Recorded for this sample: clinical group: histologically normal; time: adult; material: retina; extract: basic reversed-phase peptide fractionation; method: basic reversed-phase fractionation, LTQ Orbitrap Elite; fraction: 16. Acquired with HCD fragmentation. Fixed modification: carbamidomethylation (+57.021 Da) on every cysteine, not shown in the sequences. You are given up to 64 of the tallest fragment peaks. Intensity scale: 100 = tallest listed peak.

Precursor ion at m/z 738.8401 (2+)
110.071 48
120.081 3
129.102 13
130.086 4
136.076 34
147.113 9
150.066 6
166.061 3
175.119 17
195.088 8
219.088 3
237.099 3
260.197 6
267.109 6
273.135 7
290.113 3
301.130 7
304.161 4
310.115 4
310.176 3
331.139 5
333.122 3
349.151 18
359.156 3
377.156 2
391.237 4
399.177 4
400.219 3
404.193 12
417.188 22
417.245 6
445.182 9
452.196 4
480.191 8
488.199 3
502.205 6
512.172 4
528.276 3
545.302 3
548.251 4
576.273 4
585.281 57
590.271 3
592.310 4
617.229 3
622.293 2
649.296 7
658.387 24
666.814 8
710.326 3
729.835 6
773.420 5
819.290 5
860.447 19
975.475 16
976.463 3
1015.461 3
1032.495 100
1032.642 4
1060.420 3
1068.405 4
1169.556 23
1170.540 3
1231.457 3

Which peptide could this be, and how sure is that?
[Carbamyl]-TYHGDSDLQLER
Probability correct: 99%

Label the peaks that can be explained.
110.071 -> imm H | 136.076 -> imm Y | 175.119 -> y1 | 195.088 -> int HG | 273.135 -> int YH-CO | 290.113 -> b2-H2O | 301.130 -> int YH | 304.161 -> y2 | 310.115 -> int HGD | 400.219 -> y3-NH3 | 417.188 -> a3 | 417.245 -> y3 | 445.182 -> b3 | 502.205 -> b4 | 528.276 -> y4-NH3 | 545.302 -> y4 | 576.273 -> y10-H2O++ | 585.281 -> y10++ | 617.229 -> b5 | 658.387 -> y5 | 666.814 -> y11++ | 729.835 -> precursor-H2O++ | 773.420 -> y6 | 819.290 -> b7 | 860.447 -> y7 | 975.475 -> y8 | 1015.461 -> y9-NH3 | 1032.495 -> y9 | 1169.556 -> y10

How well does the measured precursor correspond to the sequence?
Calc. m/z 738.8393, error +1.1 ppm.